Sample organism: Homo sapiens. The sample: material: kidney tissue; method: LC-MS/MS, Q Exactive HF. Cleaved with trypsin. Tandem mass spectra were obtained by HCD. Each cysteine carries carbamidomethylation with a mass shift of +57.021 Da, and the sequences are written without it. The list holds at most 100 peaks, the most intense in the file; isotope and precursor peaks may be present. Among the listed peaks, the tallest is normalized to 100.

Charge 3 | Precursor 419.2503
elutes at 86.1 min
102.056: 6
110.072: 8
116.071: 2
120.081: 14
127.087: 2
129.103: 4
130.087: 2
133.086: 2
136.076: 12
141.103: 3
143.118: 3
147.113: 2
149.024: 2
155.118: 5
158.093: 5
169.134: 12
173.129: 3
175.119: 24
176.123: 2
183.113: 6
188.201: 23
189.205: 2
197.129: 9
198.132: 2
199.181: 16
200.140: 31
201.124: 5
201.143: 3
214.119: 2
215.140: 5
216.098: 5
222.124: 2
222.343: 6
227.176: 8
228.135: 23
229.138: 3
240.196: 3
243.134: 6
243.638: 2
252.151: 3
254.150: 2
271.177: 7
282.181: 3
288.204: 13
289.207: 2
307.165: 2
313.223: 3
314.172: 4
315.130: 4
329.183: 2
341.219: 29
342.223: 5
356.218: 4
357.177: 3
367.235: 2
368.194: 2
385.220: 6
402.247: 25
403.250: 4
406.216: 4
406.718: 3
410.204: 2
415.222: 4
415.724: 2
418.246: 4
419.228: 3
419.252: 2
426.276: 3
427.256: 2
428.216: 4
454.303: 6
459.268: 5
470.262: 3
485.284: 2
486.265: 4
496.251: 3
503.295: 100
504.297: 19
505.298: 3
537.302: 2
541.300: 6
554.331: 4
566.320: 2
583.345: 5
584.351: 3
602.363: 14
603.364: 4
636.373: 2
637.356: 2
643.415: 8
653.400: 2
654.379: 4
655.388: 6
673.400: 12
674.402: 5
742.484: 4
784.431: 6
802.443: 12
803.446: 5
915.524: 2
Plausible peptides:
* NLIIEAVTNLR (99%)
Chemical formula: C55H98N16O17; Precursor error: -0.4 ppm; Share of listed intensity explained: 70%; Bonds covered: 9 of 10; Protein match: General transcription factor 3C polypeptide 1 (GTF3C1, Q12789); Observed mass: 1254.729 Da; Order taken from the database: N1-L2
Assigned peaks: 503.295 y4+; 200.140 a2+; 341.219 b3+; 402.247 y3+; 175.119 y1+; 228.135 b2+; 504.297 y4+ isotope; 199.181 internal-LI-CO; 602.363 y5+; 288.204 y2+; 802.443 y7+; 673.400 y6+; 227.176 internal-LI; 271.177 y2-NH3+; 183.113 internal-VT-H2O; 655.388 y6-H2O+; 102.056 immonium E; 243.134 internal-IE; 454.303 b4+; 784.431 y7-H2O+; 385.220 y3-NH3+; 674.402 y6+ isotope; 583.345 b5+; 216.098 internal-TN; 215.140 internal-IE-CO; 201.124 internal-VT; 158.093 y1-NH3+; 342.223 b3+ isotope; 803.446 y7+ isotope; 486.265 y4-NH3+; 654.379 b6+; 403.250 y3+ isotope; 603.364 y5+ isotope; 356.218 internal-IIE; 314.172 internal-IEA; 173.129 internal-VT-CO; 252.151 y4++; 201.143 a2+ isotope; 505.298 y4+ 2nd isotope; 313.223 a3+; 229.138 b2+ isotope; 584.351 b5+ isotope; 637.356 b6-NH3+; 485.284 y4-H2O+; 636.373 b6-H2O+; 419.252 precursor+++; 329.183 internal-TNL; 289.207 y2+ isotope; 176.123 y1+ isotope; 427.256 internal-IIEA; 915.524 y8+; 566.320 b5-NH3+